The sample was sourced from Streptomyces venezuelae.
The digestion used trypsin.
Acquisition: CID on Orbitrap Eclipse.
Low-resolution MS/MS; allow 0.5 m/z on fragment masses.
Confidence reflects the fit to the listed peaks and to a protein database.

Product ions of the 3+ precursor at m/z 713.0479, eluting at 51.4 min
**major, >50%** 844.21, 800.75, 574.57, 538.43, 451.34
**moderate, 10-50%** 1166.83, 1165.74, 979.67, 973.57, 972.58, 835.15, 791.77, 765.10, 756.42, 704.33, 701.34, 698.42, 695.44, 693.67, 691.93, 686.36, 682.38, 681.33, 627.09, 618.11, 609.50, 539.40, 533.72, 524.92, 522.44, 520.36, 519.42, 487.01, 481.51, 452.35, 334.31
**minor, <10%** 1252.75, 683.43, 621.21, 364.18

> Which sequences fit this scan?
[TMTpro]-ATNTSSLSVSEM[Oxidation]ASK[TMTpro], probability 99%

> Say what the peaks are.
451.34 = y1; 538.43 = y2; 609.50 = y3; 756.42 = y4; 972.58 = y6; 487.01 = y6^2+; 979.67 = b7; 533.72 = b8^2+; 1165.74 = b9; 1252.75 = b10; 627.09 = b10^2+; 765.10 = b12^2+; 800.75 = b13^2+; 844.21 = b14^2+; 481.51 = b7-H2O^2+; 524.92 = b8-H2O^2+; 574.57 = b9-H2O^2+; 618.11 = b10-H2O^2+; 682.38 = b11-H2O^2+; 835.15 = b14-H2O^2+; 452.35 = y1 13C; 539.40 = y2 13C; 973.57 = y6 13C; 1166.83 = b9 13C

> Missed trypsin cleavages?
No.

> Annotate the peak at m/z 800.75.
At m/z 800.75: b13^2+, corresponding to the first 13 residues (ATNTSSLSVSEMA), charge 2+.